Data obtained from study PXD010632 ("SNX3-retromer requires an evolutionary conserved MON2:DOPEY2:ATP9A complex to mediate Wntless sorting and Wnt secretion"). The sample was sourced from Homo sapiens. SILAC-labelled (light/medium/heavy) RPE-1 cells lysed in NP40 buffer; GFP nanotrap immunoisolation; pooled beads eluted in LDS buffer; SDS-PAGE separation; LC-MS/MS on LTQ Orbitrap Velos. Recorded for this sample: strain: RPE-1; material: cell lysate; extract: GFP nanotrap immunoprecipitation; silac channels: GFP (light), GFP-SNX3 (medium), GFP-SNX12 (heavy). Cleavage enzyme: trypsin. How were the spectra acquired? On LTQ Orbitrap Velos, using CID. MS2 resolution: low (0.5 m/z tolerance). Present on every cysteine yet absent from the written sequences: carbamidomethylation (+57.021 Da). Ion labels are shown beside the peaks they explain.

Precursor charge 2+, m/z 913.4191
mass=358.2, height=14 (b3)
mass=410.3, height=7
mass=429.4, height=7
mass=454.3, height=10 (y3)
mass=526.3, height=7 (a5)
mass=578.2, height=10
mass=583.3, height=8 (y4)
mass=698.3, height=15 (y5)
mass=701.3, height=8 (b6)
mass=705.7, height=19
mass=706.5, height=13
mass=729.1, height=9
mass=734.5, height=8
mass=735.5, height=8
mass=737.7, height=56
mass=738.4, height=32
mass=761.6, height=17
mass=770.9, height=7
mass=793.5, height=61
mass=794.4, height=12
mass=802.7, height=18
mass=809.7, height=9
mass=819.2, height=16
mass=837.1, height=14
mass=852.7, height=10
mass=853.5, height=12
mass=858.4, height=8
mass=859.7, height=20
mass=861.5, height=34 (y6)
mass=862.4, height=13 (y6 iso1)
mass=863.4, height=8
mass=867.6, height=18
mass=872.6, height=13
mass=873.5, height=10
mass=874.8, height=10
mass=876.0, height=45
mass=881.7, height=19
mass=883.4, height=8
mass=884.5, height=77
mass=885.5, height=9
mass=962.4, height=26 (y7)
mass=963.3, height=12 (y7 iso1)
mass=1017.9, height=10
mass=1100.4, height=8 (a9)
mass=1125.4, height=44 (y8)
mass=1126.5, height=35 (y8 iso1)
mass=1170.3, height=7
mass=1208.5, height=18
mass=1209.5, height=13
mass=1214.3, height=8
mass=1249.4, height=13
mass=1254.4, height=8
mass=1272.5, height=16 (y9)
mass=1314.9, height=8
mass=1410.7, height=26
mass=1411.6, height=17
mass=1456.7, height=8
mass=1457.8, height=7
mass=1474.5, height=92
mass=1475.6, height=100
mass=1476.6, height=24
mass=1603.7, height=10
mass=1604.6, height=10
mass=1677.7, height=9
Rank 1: NNEPVM[+15.9949]YTYDEYK[+8.0142]K[+8.0142]
Estimated confidence: 0.90
Precursor error: +1.4 ppm
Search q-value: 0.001
Species: Homo sapiens
Precursor neutral mass: 1824.824 Da
Stretches of unproven order: N1-E3, P4-V5, Y12-K14